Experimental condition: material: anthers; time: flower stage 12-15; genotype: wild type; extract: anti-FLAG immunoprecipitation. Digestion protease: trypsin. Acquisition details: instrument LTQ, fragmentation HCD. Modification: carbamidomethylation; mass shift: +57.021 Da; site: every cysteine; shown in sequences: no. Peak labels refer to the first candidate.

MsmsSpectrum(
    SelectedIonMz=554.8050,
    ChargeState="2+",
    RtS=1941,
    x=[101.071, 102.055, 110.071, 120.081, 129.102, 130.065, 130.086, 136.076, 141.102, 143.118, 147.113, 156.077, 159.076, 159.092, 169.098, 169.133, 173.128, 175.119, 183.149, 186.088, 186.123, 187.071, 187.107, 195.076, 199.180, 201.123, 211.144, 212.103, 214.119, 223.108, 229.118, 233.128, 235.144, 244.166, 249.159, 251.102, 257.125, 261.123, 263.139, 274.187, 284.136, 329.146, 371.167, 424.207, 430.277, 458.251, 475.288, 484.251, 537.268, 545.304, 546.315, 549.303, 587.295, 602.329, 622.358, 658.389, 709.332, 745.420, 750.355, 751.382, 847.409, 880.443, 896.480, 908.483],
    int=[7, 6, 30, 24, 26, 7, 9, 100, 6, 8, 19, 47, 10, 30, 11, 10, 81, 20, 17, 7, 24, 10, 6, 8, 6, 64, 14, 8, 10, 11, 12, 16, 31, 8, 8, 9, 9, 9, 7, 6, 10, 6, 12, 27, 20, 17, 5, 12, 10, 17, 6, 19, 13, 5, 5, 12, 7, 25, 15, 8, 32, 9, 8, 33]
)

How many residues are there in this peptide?
10 residues in total.

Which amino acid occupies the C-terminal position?
It is arginine (R).

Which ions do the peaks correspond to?
immonium Y = 136.076, a2+ = 173.128, b2+ = 201.123, y8+ = 908.483, y7+ = 745.420, y1+ = 175.119, y4+ = 430.277, y5+ = 545.304, y6+ = 658.389, y2+ = 274.187

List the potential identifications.
1. SIYSIDGVVR	0.99

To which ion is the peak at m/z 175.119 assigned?
mz=175.119; ion=y1+; description=the last residue (R), charge 1+

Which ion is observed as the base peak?
Identity of m/z 136.076: immonium Y - the immonium ion of tyrosine.